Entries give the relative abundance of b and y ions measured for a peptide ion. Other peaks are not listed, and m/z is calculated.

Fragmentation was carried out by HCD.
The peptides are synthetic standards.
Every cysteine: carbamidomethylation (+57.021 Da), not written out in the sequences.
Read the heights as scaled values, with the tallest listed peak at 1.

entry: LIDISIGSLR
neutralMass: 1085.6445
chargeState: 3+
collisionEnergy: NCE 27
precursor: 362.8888
msms:
- [432.257, 1.000, "y4"]
- [342.202, 0.235, "b3"]
- [545.341, 0.187, "y5"]
- [175.119, 0.185, "y1"]
- [632.373, 0.160, "y6"]
- [455.286, 0.127, "b4"]
- [227.175, 0.122, "b2"]

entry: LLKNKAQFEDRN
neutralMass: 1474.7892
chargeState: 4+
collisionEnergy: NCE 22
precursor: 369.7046
msms:
- [404.189, 1.000, "y3"]
- [454.909, 0.323, "y11+++"]
- [472.290, 0.281, "b8++"]
- [533.231, 0.271, "y4"]
- [289.162, 0.175, "y2"]
- [398.756, 0.150, "b7++"]
- [227.175, 0.131, "b2"]
- [561.270, 0.060, "y9++"]
- [448.586, 0.049, "b11+++"]
- [417.214, 0.046, "y10+++"]
- [358.210, 0.035, "b9+++"]
- [133.061, 0.033, "y1"]
- [680.300, 0.029, "y5"]
- [625.318, 0.026, "y10++"]
- [536.811, 0.025, "b9++"]
- [340.654, 0.024, "y5++"]
- [334.726, 0.018, "b6++"]
- [202.598, 0.017, "y3++"]
- [315.196, 0.013, "b8+++"]
- [504.249, 0.013, "y8++"]

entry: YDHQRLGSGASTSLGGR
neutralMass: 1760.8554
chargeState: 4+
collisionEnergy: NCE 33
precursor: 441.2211
msms:
- [289.162, 1.000, "y3"]
- [402.246, 0.397, "y4"]
- [489.278, 0.259, "y5"]
- [175.119, 0.256, "y1"]
- [507.741, 0.254, "b9++"]
- [543.260, 0.215, "b10++"]
- [586.776, 0.091, "b11++"]
- [416.156, 0.072, "b3"]
- [232.140, 0.071, "y2"]
- [201.627, 0.034, "y4++"]
- [479.230, 0.028, "b8++"]
- [590.326, 0.026, "y6"]
- [1014.475, 0.023, "b9"]
- [1085.512, 0.022, "b10"]
- [350.662, 0.021, "b5++"]
- [435.714, 0.020, "b7++"]
- [279.098, 0.020, "b2"]
- [813.400, 0.019, "b6"]
- [245.143, 0.015, "y5++"]

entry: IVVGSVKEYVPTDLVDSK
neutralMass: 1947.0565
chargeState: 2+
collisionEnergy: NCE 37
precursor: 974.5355
msms:
- [874.452, 1.000, "y8"]
- [213.160, 0.772, "b2"]
- [234.145, 0.746, "y2"]
- [349.172, 0.478, "y3"]
- [448.240, 0.248, "y4"]
- [1074.619, 0.214, "b10"]
- [812.488, 0.206, "b8"]
- [147.113, 0.205, "y1"]
- [561.324, 0.198, "y5"]
- [975.551, 0.191, "b9"]
- [973.520, 0.157, "y9"]
- [456.282, 0.139, "b5"]
- [1265.626, 0.112, "y11"]
- [1136.583, 0.096, "y10"]
- [1393.721, 0.091, "y12"]
- [676.351, 0.085, "y6"]
- [369.250, 0.084, "b4"]
- [312.228, 0.074, "b3"]
- [1387.747, 0.057, "b13"]
- [555.350, 0.052, "b6"]
- [1636.843, 0.043, "y15"]
- [777.399, 0.040, "y7"]
- [868.459, 0.034, "y16++"]
- [683.445, 0.022, "b7"]

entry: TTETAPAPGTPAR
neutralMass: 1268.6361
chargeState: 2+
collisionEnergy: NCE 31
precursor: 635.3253
msms:
- [766.421, 1.000, "y8"]
- [598.331, 0.187, "y6"]
- [837.458, 0.116, "y9"]
- [938.505, 0.100, "y10"]
- [203.103, 0.072, "b2"]
- [1067.548, 0.054, "y11"]
- [383.714, 0.054, "y8++"]
- [299.669, 0.046, "y6++"]
- [433.193, 0.043, "b4"]
- [332.145, 0.043, "b3"]
- [504.230, 0.041, "b5"]
- [669.368, 0.037, "y7"]
- [343.209, 0.033, "y3"]
- [927.442, 0.030, "b10"]
- [419.233, 0.017, "y9++"]
- [501.278, 0.008, "y5"]
- [175.119, 0.008, "y1"]
- [672.320, 0.006, "b7"]
- [335.188, 0.006, "y7++"]
- [601.283, 0.005, "b6"]

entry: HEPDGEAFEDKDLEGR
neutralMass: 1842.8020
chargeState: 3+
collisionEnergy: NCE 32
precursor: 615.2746
msms:
- [267.109, 1.000, "b2"]
- [789.358, 0.853, "y14++"]
- [589.294, 0.308, "y5"]
- [232.140, 0.253, "y2"]
- [474.267, 0.251, "y4"]
- [683.318, 0.250, "y12++"]
- [832.416, 0.202, "y7"]
- [736.290, 0.194, "b7"]
- [590.286, 0.185, "y10++"]
- [961.458, 0.184, "y8"]
- [717.389, 0.170, "y6"]
- [1108.527, 0.146, "y9"]
- [740.831, 0.127, "y13++"]
- [665.253, 0.109, "b6"]
- [1179.564, 0.098, "y10"]
- [361.183, 0.075, "y3"]
- [554.767, 0.071, "y9++"]
- [359.198, 0.063, "y6++"]
- [416.712, 0.062, "y7++"]
- [883.358, 0.052, "b8"]
- [175.119, 0.045, "y1"]
- [853.879, 0.033, "y15++"]
- [536.210, 0.032, "b5"]
- [1480.655, 0.028, "y13"]
- [1365.628, 0.027, "y12"]
- [1127.428, 0.027, "b10"]
- [479.188, 0.027, "b4"]
- [1012.401, 0.026, "b9"]
- [685.778, 0.023, "b12++"]
- [481.233, 0.019, "y8++"]
- [654.807, 0.019, "y11++"]
- [1308.607, 0.013, "y11"]
- [368.648, 0.012, "b7++"]
- [333.130, 0.011, "b6++"]
- [181.095, 0.009, "y3++"]
- [742.320, 0.006, "b13++"]
- [806.842, 0.005, "b14++"]

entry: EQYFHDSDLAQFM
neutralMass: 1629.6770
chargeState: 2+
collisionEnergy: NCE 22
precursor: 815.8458
msms:
- [297.127, 1.000, "y2"]
- [667.786, 0.710, "b11++"]
- [1334.565, 0.574, "b11"]
- [741.320, 0.403, "b12++"]
- [1206.506, 0.390, "b10"]
- [603.757, 0.228, "b10++"]
- [1135.469, 0.218, "b9"]
- [425.185, 0.189, "y3"]
- [568.238, 0.128, "b9++"]
- [568.240, 0.128, "b4"]
- [150.058, 0.123, "y1"]
- [496.222, 0.078, "y4"]
- [1022.385, 0.068, "b8"]
- [258.108, 0.062, "b2"]
- [1373.583, 0.029, "y11"]
- [820.326, 0.019, "b6"]
- [609.307, 0.018, "y5"]
- [1481.633, 0.017, "b12"]
- [907.358, 0.017, "b7"]
- [705.299, 0.016, "b5"]
- [1210.520, 0.014, "y10"]
- [1063.451, 0.013, "y9"]
- [421.172, 0.012, "b3"]
- [687.295, 0.009, "y11++"]
- [511.696, 0.008, "b8++"]

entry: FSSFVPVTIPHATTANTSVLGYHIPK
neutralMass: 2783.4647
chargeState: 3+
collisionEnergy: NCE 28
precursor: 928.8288
msms:
- [1109.105, 1.000, "y21++"]
- [929.970, 0.592, "b18++"]
- [903.979, 0.434, "y17++"]
- [568.277, 0.235, "b5"]
- [235.108, 0.201, "b2"]
- [469.208, 0.189, "b4"]
- [322.140, 0.189, "b3"]
- [244.166, 0.171, "y2"]
- [1158.639, 0.078, "y22++"]
- [960.521, 0.068, "y18++"]
- [979.505, 0.064, "b19++"]
- [1806.950, 0.063, "y17"]
- [714.393, 0.057, "y6"]
- [827.477, 0.055, "y7"]
- [1011.044, 0.052, "y19++"]
- [357.250, 0.051, "y3"]
- [855.452, 0.047, "y16++"]
- [1299.706, 0.047, "y12"]
- [978.529, 0.047, "b9"]
- [1501.801, 0.043, "y14"]
- [147.113, 0.041, "y1"]
- [494.309, 0.038, "y4"]
- [1013.578, 0.030, "y9"]

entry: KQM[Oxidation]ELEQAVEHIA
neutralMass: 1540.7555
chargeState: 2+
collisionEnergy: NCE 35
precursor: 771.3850
msms:
- [340.198, 1.000, "y3"]
- [1202.572, 0.566, "b10"]
- [974.461, 0.500, "b8"]
- [670.319, 0.485, "b11++"]
- [487.734, 0.382, "b8++"]
- [1138.574, 0.380, "y10"]
- [469.241, 0.360, "y4"]
- [1009.531, 0.272, "y9"]
- [452.216, 0.262, "b7++"]
- [257.161, 0.255, "b2"]
- [1073.530, 0.243, "b9"]
- [775.365, 0.230, "b6"]
- [646.323, 0.208, "b5"]
- [568.309, 0.208, "y5"]
- [903.424, 0.205, "b7"]
- [203.139, 0.181, "y2"]
- [639.346, 0.148, "y6"]
- [533.239, 0.117, "b4"]
- [404.196, 0.101, "b3"]
- [896.447, 0.101, "y8"]
- [726.861, 0.070, "b12++"]
- [767.405, 0.056, "y7"]
- [537.268, 0.047, "b9++"]
- [388.186, 0.038, "b6++"]
- [1285.609, 0.032, "y11"]

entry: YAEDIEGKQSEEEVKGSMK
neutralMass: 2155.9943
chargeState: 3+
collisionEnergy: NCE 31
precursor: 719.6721
msms:
- [235.108, 1.000, "b2"]
- [961.954, 0.855, "y17++"]
- [897.433, 0.562, "y16++"]
- [783.377, 0.517, "y14++"]
- [718.856, 0.494, "y13++"]
- [997.473, 0.459, "y18++"]
- [422.207, 0.441, "y4"]
- [479.177, 0.348, "b4"]
- [839.919, 0.339, "y15++"]
- [550.302, 0.305, "y5"]
- [1123.530, 0.303, "y10"]
- [907.455, 0.193, "y8"]
- [649.370, 0.186, "y6"]
- [1251.589, 0.183, "y11"]
- [147.113, 0.159, "y1"]
- [364.150, 0.156, "b3"]
- [778.413, 0.139, "y7"]
- [1036.498, 0.115, "y9"]
- [690.345, 0.102, "y12++"]
- [626.298, 0.084, "y11++"]
- [1436.705, 0.069, "y13"]
- [592.261, 0.069, "b5"]
- [278.153, 0.066, "y2"]
- [562.269, 0.060, "y10++"]
- [365.185, 0.050, "y3"]
- [454.231, 0.042, "y8++"]
- [325.189, 0.041, "y6++"]
- [721.304, 0.034, "b6"]
- [1565.748, 0.033, "y14"]
- [940.431, 0.032, "b17++"]
- [906.420, 0.024, "b8"]

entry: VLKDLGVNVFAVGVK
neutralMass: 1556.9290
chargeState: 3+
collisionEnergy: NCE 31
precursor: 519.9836
msms:
- [620.377, 1.000, "y6"]
- [473.308, 0.479, "y5"]
- [626.387, 0.290, "b6"]
- [839.499, 0.271, "b8"]
- [833.488, 0.230, "y8"]
- [719.445, 0.224, "y7"]
- [725.456, 0.192, "b7"]
- [303.203, 0.190, "y3"]
- [402.271, 0.186, "y4"]
- [673.396, 0.145, "y13++"]
- [213.160, 0.099, "b2"]
- [420.253, 0.087, "b8++"]
- [147.113, 0.068, "y1"]
- [456.282, 0.052, "b4"]
- [729.938, 0.051, "y14++"]
- [310.692, 0.046, "y6++"]
- [569.366, 0.039, "b5"]
- [938.567, 0.039, "b9"]
- [246.181, 0.033, "y2"]
- [469.787, 0.028, "b9++"]
- [989.578, 0.025, "y10"]
- [1217.689, 0.022, "y12"]
- [360.226, 0.019, "y7++"]
- [495.293, 0.013, "y10++"]
- [363.231, 0.013, "b7++"]
- [1102.662, 0.012, "y11"]
- [417.248, 0.011, "y8++"]
- [609.348, 0.009, "y12++"]
- [341.255, 0.008, "b3"]
- [313.697, 0.008, "b6++"]
- [285.186, 0.006, "b5++"]
- [201.639, 0.004, "y4++"]
- [932.556, 0.003, "y9"]
- [1156.672, 0.003, "b11"]
- [1085.635, 0.003, "b10"]

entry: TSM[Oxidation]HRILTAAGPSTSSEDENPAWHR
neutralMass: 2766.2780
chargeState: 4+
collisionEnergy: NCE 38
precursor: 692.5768
msms:
- [666.347, 1.000, "y5"]
- [175.119, 0.448, "y1"]
- [498.257, 0.325, "y3"]
- [578.301, 0.281, "b11++"]
- [1024.459, 0.246, "y8"]
- [312.178, 0.240, "y2"]
- [780.390, 0.220, "y6"]
- [1098.572, 0.215, "b10"]
- [569.294, 0.204, "y4"]
- [909.433, 0.164, "y7"]
- [478.753, 0.159, "b8++"]
- [371.687, 0.157, "b6++"]
- [514.271, 0.150, "b9++"]
- [1327.566, 0.134, "y11"]
- [1155.594, 0.128, "b11"]
- [333.677, 0.127, "y5++"]
- [189.087, 0.109, "b2"]
- [428.229, 0.103, "b7++"]
- [629.282, 0.093, "b5"]
- [835.364, 0.092, "y15++"]
- [742.366, 0.091, "b6"]
- [1240.534, 0.091, "y10"]
- [549.790, 0.079, "b10++"]